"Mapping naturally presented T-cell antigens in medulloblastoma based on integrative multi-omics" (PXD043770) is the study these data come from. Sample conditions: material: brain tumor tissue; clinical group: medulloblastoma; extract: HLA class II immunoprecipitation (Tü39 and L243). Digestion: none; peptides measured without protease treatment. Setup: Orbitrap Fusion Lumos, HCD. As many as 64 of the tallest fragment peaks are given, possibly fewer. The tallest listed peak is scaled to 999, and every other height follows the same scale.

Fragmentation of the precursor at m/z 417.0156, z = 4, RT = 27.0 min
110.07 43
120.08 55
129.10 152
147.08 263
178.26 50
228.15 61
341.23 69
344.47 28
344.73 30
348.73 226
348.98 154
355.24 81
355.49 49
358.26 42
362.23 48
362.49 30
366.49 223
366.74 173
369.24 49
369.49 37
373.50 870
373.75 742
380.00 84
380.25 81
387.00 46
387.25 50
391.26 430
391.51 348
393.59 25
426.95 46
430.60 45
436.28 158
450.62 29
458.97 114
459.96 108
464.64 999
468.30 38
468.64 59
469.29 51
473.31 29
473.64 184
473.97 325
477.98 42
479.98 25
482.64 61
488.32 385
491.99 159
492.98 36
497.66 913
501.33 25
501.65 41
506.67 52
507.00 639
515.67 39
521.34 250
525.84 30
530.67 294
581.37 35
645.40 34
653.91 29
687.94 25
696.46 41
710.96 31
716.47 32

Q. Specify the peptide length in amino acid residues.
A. It has 15 residues.

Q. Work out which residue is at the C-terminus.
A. Residue: glycine (G).

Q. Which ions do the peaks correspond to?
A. 147.08 (y2 +AG), 228.15 (b2 +RA), 341.23 (b3 +L), 469.29 (b4 +Q), 525.84 (b9++), 393.59 (b10+++ +K), 653.91 (b11++ +Q), 436.28 (b11+++), 473.97 (b12+++ +I), 507.00 (b13+++ +V), 530.67 (b14+++ +A), 581.37 (b10-NH3++), 645.40 (b11-NH3++)

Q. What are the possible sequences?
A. RALQVVRARKQIVAG 99%

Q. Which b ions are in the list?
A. b2, b3, b4, b9, b10, b11, b12, b13 and b14.